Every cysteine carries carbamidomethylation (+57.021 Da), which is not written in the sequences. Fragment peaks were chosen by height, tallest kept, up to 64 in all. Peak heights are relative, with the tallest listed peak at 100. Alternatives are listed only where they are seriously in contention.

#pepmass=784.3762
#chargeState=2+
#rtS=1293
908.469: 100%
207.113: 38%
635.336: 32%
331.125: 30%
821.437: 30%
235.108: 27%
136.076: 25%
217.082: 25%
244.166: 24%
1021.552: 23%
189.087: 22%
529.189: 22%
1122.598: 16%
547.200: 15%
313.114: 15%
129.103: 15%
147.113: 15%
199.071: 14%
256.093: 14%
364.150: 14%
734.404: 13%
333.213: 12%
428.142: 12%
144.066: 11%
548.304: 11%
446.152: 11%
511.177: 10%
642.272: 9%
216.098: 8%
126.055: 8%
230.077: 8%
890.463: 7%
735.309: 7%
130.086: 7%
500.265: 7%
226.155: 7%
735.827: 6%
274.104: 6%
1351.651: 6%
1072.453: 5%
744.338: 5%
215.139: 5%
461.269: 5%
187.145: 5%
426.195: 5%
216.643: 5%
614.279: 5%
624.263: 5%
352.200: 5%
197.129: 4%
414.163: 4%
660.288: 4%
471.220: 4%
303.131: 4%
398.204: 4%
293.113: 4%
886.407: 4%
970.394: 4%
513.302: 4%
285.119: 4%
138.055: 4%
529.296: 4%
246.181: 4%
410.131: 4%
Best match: DTGGDTISSVSSQSVK (99%)
Chemical formula: C62H106N18O29; Cleavages seen: 14 of 15; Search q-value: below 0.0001; Neutral mass: 1566.738 Da; Order taken from the database: D1-T2
Peaks accounted for: {"129.103": "y1-H2O", "130.086": "y1-NH3", "147.113": "y1", "187.145": "TI-CO internal", "189.087": "a2", "197.129": "TI-H2O internal", "199.071": "b2-H2O", "215.139": "TI internal", "216.098": "SQ internal", "217.082": "b2", "230.077": "GGD internal", "246.181": "y2", "256.093": "b3-H2O", "274.104": "b3", "303.131": "a4", "313.114": "b4-H2O", "331.125": "b4", "333.213": "y3", "428.142": "b5-H2O", "446.152": "b5", "461.269": "y4", "529.189": "b6-H2O", "547.200": "b6", "548.304": "y5", "635.336": "y6", "642.272": "b7-H2O", "660.288": "b7", "734.404": "y7", "821.437": "y8", "890.463": "y9-H2O", "908.469": "y9", "1021.552": "y10", "1122.598": "y11"}

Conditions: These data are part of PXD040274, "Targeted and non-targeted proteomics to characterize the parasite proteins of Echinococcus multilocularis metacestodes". The sample derives from Echinococcus multilocularis. Conditions of this sample: material: metacestode vesicle tissue; method: nanoLC C18, Q Exactive, data-dependent label-free. Proteolytic enzyme: trypsin. Fragmented by HCD.